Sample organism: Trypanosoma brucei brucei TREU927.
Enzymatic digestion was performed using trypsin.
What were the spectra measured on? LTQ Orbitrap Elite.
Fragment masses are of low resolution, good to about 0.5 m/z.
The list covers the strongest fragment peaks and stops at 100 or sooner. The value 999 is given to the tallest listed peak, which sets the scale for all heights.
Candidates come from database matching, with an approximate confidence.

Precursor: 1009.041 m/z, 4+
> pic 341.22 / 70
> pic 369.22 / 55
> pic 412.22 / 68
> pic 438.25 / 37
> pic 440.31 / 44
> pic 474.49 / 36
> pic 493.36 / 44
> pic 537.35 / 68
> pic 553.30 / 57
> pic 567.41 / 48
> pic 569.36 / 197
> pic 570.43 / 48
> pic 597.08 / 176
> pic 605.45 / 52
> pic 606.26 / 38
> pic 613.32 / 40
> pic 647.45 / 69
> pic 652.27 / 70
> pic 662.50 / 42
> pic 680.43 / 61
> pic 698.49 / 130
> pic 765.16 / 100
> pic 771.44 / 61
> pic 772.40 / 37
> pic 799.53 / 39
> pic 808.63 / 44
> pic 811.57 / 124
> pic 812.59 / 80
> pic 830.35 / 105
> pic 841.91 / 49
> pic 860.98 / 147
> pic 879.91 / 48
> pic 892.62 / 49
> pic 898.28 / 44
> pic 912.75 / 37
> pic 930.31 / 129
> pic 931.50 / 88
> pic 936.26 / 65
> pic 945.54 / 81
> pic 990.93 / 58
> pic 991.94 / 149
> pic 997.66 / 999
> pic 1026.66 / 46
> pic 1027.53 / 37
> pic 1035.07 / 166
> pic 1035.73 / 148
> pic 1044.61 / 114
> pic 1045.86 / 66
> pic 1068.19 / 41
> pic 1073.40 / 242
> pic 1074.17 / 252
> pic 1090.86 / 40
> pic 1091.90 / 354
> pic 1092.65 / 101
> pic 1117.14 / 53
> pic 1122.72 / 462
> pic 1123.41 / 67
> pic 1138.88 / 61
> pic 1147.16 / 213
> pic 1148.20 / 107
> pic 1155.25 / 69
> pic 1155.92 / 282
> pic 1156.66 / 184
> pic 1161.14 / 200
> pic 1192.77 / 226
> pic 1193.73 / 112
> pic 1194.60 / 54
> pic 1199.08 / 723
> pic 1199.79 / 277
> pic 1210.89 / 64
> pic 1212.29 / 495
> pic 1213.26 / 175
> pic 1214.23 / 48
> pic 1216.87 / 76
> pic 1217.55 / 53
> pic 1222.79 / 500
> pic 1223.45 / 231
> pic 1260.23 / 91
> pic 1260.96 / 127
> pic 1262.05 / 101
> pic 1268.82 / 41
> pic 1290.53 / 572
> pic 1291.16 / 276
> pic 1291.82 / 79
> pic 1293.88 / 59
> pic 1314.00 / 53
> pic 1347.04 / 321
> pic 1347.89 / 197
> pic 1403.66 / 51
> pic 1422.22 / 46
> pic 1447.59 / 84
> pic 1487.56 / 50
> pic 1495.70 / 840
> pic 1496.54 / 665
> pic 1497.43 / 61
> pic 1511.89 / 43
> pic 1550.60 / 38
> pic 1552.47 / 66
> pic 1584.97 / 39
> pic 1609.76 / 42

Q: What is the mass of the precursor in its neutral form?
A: Multiplying (m/z − 1.00728) by 4 gives a neutral mass of 4032.135 Da.

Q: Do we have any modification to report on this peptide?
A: The answer is yes: carbamidomethylation on C19.

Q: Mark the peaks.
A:
- y5, 569.36
- y6, 698.49
- y7, 811.57
- y10, 1192.77
- y10(2+), 597.08
- y11, 1293.88
- y18(2+), 1091.90
- y20(2+), 1212.29
- y22(2+), 1290.53
- y23(2+), 1347.04
- y26(2+), 1495.70
- y27(3+), 1035.07
- y28(3+), 1073.40
- y29(3+), 1122.72
- y31(3+), 1199.08
- y32(3+), 1222.79
- y33(3+), 1260.23
- b4, 369.22
- b5, 440.31
- b10, 1044.61
- b15, 1511.89
- y6-H2O, 680.43
- b6-NH3, 537.35
- b19-H2O(2+) or y26(3+), 997.66
- y19(2+) or b31(3+), 1155.92
- y5 isotope, 570.43
- y7 isotope, 812.59
- y10 isotope, 1193.73

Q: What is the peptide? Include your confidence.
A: VGVLANDFDLPSLLGVLQC(cam)YTVHDLTPFHLEPLAIR
Chance of being right: 0.99